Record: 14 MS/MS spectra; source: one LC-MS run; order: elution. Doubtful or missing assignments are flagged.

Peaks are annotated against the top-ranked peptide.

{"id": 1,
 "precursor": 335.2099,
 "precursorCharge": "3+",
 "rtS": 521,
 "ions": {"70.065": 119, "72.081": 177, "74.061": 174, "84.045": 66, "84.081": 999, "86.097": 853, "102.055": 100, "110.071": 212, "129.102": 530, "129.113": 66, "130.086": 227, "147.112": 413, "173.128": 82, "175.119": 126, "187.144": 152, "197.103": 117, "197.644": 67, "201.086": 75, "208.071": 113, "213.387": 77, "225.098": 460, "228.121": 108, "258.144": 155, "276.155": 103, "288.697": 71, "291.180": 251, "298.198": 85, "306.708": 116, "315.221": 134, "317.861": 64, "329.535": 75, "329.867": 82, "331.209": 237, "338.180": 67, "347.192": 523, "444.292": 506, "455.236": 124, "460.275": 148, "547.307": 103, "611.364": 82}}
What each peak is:
* 147.112 = y1
* 74.061 = y1++
* 276.155 = y2
* 347.192 = y3
* 460.275 = y4
* 547.307 = y5
* 129.102 = b2++
* 130.086 = y1-NH3
* 258.144 = y2-H2O
* 329.535 = parent-NH3+++
* 201.086 = AE internal
* 72.081 = immonium V
* 84.045 = immonium E-H2O
* 84.081 = immonium K-NH3
* 86.097 = immonium L/I
* 102.055 = immonium E
* 329.867 = parent-NH3+++ iso1
Best match: KKVTSLAEK (confident, 99%)
Residues whose order the peaks leave open: V3-T4

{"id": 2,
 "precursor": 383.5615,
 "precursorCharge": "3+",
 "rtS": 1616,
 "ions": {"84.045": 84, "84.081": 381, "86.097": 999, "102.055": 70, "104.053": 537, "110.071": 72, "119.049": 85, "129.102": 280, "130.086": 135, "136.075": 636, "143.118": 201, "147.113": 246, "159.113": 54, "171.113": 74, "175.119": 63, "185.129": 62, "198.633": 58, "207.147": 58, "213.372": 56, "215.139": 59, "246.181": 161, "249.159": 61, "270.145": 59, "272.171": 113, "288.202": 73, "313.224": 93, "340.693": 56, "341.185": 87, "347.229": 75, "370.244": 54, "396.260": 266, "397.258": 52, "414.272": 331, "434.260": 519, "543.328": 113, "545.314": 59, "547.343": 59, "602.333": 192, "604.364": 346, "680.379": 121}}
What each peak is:
* 147.113 = y1
* 246.181 = y2
* 347.229 = y3
* 434.260 = y4
* 547.343 = y5
* 604.364 = y6
* 313.224 = b3
* 414.272 = b4
* 545.314 = b5
* 602.333 = b6
* 129.102 = y1-H2O
* 130.086 = y1-NH3
* 396.260 = b4-H2O
* 198.633 = b4-H2O++
* 143.118 = GI-CO internal
* 171.113 = GI internal
* 185.129 = AI internal
* 215.139 = IT internal
* 84.081 = immonium K-NH3
* 86.097 = immonium L/I
* 104.053 = immonium M
Best match: KAITMGISTVK (confident, 99%)
Residues whose order the peaks leave open: K1-I3

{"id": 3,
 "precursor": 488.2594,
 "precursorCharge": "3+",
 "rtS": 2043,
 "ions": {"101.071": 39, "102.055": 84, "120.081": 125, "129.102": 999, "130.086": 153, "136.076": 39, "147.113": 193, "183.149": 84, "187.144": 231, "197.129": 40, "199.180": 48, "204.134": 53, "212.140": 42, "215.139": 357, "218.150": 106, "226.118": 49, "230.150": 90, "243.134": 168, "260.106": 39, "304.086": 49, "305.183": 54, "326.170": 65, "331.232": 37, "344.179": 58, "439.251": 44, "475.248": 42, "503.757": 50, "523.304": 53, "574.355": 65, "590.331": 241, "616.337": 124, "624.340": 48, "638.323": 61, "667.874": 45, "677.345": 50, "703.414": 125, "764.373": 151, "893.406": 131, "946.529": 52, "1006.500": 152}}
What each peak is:
* 147.113 = y1
* 677.345 = y6
* 764.373 = y7
* 893.406 = y8
* 1006.500 = y9
* 503.757 = y9++
* 243.134 = b2
* 344.179 = b3
* 129.102 = y1-H2O
* 130.086 = y1-NH3
* 326.170 = b3-H2O
* 439.251 = b4-H2O
* 215.139 = a2
* 102.055 = immonium E
Best match: LETLLESSEEGKK (confident, 99%)
Residues whose order the peaks leave open: L1-E2, S8-K12

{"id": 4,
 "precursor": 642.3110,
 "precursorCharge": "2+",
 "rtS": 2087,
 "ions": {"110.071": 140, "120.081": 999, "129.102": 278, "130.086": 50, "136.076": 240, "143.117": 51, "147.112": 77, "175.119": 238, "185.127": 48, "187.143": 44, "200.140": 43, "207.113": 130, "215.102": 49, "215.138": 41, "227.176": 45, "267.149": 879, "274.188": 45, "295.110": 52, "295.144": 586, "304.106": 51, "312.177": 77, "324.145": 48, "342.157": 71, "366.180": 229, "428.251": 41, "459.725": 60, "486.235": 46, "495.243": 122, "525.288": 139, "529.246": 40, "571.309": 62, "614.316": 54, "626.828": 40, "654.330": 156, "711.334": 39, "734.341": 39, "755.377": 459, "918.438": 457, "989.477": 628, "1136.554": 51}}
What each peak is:
* 175.119 = y1
* 312.177 = y2
* 525.288 = y4
* 654.330 = y5
* 755.377 = y6
* 918.438 = y7
* 459.725 = y7++
* 989.477 = y8
* 495.243 = y8++
* 1136.554 = y9
* 295.144 = b2
* 366.180 = b3
* 529.246 = b4
* 486.235 = y8-H2O++
* 267.149 = a2
* 110.071 = immonium H
* 120.081 = immonium F
* 136.076 = immonium Y
Best match: FFAYTENVHR (confident, 99%)
Residues whose order the peaks leave open: N7-V8

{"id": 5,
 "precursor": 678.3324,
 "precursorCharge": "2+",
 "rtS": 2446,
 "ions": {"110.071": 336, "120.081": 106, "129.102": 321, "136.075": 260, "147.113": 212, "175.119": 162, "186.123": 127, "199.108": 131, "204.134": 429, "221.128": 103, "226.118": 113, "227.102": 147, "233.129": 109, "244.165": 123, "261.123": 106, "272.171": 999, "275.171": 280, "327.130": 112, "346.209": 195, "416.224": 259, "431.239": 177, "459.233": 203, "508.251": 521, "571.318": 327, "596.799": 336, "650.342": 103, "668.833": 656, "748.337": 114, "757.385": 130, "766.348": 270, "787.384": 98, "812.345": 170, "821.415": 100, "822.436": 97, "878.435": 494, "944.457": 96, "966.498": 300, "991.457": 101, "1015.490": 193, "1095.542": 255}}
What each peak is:
* 175.119 = y1
* 966.498 = y9
* 1095.542 = y10
* 596.799 = y11++
* 261.123 = b2
* 233.129 = a2
* 136.075 = immonium Y
Best match: YPEGSNSGLYLR (fairly confident, 90%)
Residues whose order the peaks leave open: G4-L11

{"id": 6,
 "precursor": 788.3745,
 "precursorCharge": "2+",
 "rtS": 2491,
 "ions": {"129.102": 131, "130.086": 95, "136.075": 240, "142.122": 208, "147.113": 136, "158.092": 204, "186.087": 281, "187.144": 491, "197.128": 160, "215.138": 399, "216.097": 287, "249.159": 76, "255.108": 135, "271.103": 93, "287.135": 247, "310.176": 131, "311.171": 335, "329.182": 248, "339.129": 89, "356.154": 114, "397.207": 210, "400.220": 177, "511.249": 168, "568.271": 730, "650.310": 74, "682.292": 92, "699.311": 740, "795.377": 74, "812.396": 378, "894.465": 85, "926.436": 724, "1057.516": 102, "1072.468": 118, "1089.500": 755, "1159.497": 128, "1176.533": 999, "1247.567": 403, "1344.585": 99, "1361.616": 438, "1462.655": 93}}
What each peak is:
* 147.113 = y1
* 310.176 = y2
* 397.207 = y3
* 511.249 = y4
* 568.271 = y5
* 699.311 = y6
* 812.396 = y7
* 926.436 = y8
* 1089.500 = y9
* 1176.533 = y10
* 1247.567 = y11
* 1361.616 = y12
* 1462.655 = y13
* 215.138 = b2
* 329.182 = b3
* 400.220 = b4
* 650.310 = b6
* 129.102 = y1-H2O
* 130.086 = y1-NH3
* 1072.468 = y9-NH3
* 1159.497 = y10-NH3
* 1344.585 = y12-NH3
* 197.128 = b2-H2O
* 311.171 = b3-H2O
* 187.144 = a2
* 158.092 = NA-CO internal
* 186.087 = NA internal
* 216.097 = TN internal
* 287.135 = TNA internal
* 136.075 = immonium Y
Best match: ITNASYNLMGNSYK (confident, 99%)
Residues whose order the peaks leave open: none

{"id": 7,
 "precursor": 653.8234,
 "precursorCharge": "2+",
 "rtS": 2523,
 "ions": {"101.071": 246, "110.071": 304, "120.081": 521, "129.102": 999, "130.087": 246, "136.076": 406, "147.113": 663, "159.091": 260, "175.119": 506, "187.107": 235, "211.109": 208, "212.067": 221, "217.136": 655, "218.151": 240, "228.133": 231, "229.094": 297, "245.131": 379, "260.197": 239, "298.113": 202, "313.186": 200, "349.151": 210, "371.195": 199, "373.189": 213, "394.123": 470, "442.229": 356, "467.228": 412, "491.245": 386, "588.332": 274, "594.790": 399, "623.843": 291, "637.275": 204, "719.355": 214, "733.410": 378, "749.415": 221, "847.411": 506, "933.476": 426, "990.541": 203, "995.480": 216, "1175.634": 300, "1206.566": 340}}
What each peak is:
* 147.113 = y1
* 933.476 = y9
* 245.131 = b2
* 129.102 = y1-H2O
* 130.087 = y1-NH3
* 217.136 = a2
* 373.189 = PFQ internal
* 101.071 = immonium Q
* 120.081 = immonium F
Best match: MLEPFQASAANK (fairly confident, 90%)
Residues whose order the peaks leave open: M1-L2, P4-N11

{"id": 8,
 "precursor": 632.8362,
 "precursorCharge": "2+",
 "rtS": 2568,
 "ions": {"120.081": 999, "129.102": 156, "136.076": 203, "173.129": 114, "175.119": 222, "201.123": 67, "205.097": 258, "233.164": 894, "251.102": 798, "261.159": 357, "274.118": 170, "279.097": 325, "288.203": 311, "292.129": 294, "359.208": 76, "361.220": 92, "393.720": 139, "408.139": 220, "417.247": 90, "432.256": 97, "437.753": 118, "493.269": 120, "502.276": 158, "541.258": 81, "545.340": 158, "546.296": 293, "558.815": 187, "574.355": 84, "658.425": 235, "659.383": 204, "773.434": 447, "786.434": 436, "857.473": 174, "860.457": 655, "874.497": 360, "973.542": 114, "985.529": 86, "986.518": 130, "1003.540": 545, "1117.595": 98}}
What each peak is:
* 175.119 = y1
* 361.220 = y3
* 432.256 = y4
* 546.296 = y5
* 659.383 = y6
* 860.457 = y8
* 973.542 = y9
* 1117.595 = y11
* 205.097 = b2
* 292.129 = b3
* 274.118 = b3-H2O
* 120.081 = immonium F
Best match: FGSLSNLNASVR (confident, 99%)
Residues whose order the peaks leave open: S5-N6, S10-V11
Likely co-fragmented peptide: DYEAPDVSAAVK (2+), giving b2 279.097, b3 408.139, y6 574.355, y8 786.434, y9 857.473, y10 986.518

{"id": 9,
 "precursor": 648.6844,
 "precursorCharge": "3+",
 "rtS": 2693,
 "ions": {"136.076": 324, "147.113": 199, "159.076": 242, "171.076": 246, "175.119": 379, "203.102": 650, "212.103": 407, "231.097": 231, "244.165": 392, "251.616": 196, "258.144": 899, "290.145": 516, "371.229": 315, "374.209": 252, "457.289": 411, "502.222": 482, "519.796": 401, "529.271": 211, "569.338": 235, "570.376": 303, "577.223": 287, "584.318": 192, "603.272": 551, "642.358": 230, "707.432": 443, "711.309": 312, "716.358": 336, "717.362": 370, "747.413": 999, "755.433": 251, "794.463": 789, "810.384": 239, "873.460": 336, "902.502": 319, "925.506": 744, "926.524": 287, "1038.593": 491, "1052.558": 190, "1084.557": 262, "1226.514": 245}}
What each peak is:
* 147.113 = y1
* 244.165 = y2
* 747.413 = y6
* 374.209 = y6++
* 717.362 = b6
* 873.460 = b8
* 1084.557 = b10
* 136.076 = immonium Y
Best match: FGVIHYGVPNIPSRYPK (fairly confident, 90%)
Residues whose order the peaks leave open: F1-Y6, G7-V8, P9-N10, P12-Y15

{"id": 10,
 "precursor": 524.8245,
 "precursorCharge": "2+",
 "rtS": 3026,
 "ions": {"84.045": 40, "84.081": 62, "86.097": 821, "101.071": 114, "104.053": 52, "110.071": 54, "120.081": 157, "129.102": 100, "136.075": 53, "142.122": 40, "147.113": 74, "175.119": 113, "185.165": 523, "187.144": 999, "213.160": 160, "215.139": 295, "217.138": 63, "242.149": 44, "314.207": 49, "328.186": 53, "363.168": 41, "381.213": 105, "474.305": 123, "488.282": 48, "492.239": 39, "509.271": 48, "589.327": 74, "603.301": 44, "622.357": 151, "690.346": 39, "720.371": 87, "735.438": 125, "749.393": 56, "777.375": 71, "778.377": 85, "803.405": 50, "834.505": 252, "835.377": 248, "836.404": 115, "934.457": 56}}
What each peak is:
* 147.113 = y1
* 381.213 = y3
* 509.271 = y4
* 622.357 = y5
* 735.438 = y6
* 834.505 = y7
* 474.305 = y8++
* 215.139 = b2
* 314.207 = b3
* 129.102 = y1-H2O
* 187.144 = a2
* 185.165 = IV-CO internal
* 213.160 = IV internal
* 242.149 = LQ internal
* 363.168 = QYA internal
* 84.045 = immonium Q-NH3
* 84.081 = immonium K-NH3
* 86.097 = immonium L/I
* 101.071 = immonium Q
* 136.075 = immonium Y
Best match: TIVLLQYAK (confident, 99%)
Residues whose order the peaks leave open: Y7-A8

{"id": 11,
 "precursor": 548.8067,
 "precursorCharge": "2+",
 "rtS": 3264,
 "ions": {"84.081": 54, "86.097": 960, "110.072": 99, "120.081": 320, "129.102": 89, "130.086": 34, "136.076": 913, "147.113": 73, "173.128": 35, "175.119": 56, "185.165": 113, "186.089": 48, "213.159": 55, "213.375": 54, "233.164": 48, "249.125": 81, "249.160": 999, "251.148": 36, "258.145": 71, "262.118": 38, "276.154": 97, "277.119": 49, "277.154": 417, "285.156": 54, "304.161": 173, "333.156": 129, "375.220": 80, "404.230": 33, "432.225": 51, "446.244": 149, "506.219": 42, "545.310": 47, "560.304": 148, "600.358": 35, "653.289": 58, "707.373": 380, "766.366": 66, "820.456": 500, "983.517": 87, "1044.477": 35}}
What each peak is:
* 147.113 = y1
* 276.154 = y2
* 375.220 = y3
* 560.304 = y5
* 707.373 = y6
* 820.456 = y7
* 983.517 = y8
* 277.154 = b2
* 129.102 = y1-H2O
* 130.086 = y1-NH3
* 258.145 = y2-H2O
* 249.160 = a2
* 186.089 = NA internal
* 262.118 = FN internal
* 285.156 = NAV internal
* 333.156 = FNA internal
* 432.225 = FNAV internal
* 84.081 = immonium K-NH3
* 86.097 = immonium L/I
* 120.081 = immonium F
* 136.076 = immonium Y
Best match: LYLFNAVEK (confident, 99%)
Residues whose order the peaks leave open: N5-A6
Likely co-fragmented peptide: VLIHHFMLFSDER (3+), giving y1 175.119, b2 213.159, y2 304.161, y4 506.219, b5 600.358, y5 653.289, y8 1044.477

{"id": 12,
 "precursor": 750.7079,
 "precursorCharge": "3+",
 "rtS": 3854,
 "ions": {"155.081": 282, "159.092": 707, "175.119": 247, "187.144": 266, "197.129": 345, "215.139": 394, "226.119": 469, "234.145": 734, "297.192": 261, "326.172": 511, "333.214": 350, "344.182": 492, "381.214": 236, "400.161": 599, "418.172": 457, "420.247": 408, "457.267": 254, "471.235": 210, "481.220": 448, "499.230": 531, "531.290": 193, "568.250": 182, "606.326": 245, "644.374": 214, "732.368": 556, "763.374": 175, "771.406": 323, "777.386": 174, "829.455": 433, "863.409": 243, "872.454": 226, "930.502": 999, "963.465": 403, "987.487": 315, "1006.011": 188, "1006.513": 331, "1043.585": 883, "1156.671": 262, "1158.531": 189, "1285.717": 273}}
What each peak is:
* 777.386 = y15++
* 863.409 = y17++
* 963.465 = y19++
* 155.081 = b2
* 226.119 = b3
Best match: GPAVSIGDLNGDGKDDIFFGGAK (tentative, 60%); else none of these (tentative, 40%)
Likely co-fragmented peptide: ITEILTNALNIER (2+), giving y1 175.119, b2 215.139, b3 344.182, b4 457.267, y4 531.290, y5 644.374, y7 829.455, y8 930.502, y9 1043.585, y10 1156.671, y11 1285.717

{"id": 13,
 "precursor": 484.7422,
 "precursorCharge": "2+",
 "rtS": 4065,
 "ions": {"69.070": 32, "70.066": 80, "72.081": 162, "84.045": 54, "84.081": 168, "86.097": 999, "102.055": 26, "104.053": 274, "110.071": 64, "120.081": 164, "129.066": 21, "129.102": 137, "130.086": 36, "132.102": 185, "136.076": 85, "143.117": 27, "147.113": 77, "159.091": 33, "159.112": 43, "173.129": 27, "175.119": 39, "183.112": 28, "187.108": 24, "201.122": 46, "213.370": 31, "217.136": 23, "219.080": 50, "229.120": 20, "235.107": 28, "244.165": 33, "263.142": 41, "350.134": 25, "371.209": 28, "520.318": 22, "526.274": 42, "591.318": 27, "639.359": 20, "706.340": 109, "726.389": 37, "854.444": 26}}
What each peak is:
* 132.102 = y1
* 263.142 = y2
* 591.318 = b5
* 706.340 = b6
* 201.122 = LD-CO internal
* 229.120 = LD internal
* 350.134 = SDF internal
* 84.081 = immonium K-NH3
* 86.097 = immonium L/I
* 104.053 = immonium M
* 120.081 = immonium F
Best match: KSDFLDML (fairly confident, 90%)
Protein match: Two component transcriptional regulator, LytTR family (SAMN05192540_1336, A0A1H4LK64) | Position in protein: 237-244 | Residues whose order the peaks leave open: K1-L5

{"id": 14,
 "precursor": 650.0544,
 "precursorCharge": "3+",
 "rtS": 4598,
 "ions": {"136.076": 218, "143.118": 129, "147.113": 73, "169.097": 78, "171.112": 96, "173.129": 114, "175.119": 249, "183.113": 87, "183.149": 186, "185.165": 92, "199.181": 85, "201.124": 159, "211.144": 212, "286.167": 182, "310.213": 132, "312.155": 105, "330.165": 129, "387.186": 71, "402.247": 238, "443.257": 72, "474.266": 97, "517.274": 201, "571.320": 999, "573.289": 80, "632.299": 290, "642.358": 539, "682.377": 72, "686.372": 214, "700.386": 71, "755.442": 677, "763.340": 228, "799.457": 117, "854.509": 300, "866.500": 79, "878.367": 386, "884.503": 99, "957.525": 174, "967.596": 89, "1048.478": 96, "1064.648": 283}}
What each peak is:
* 175.119 = y1
* 474.266 = y4
* 571.320 = y5
* 286.167 = y5++
* 642.358 = y6
* 755.442 = y7
* 854.509 = y8
* 967.596 = y9
* 1064.648 = y10
* 201.124 = b2
* 330.165 = b3
* 700.386 = b7
* 884.503 = b9
* 183.113 = b2-H2O
* 312.155 = b3-H2O
* 682.377 = b7-H2O
* 866.500 = b9-H2O
* 173.129 = a2
* 143.118 = IG-CO internal
* 169.097 = AP internal
* 171.112 = IG internal
* 183.149 = PL-CO internal
* 211.144 = PL internal
* 310.213 = PLV internal
Best match: LSELSIGIAPLVIAPAVER (confident, 99%)
Protein match: Enoyl-CoA hydratase/isomerase family protein (V1I91_04690, A0ABU7IQV7) | Position in protein: 136-154 | Residues whose order the peaks leave open: L1-S2, L4-G7, I8-A9, A16-E18

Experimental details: Sampled organism(s): Maribacter sp. MAR_2009_72. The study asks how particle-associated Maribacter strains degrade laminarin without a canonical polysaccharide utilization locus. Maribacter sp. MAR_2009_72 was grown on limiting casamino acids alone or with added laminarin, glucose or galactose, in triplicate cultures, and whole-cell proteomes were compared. Conditions of this sample: strain: MAR_2009_72 (DSM 29384); material: cells; medium: HaHa_100V with 0.3 g/L casamino acids; treatment: galactose; dose: 2 g/L; time: harvest at OD600 0.25. Cleaved with trypsin. Measured on Q Exactive HF (HCD).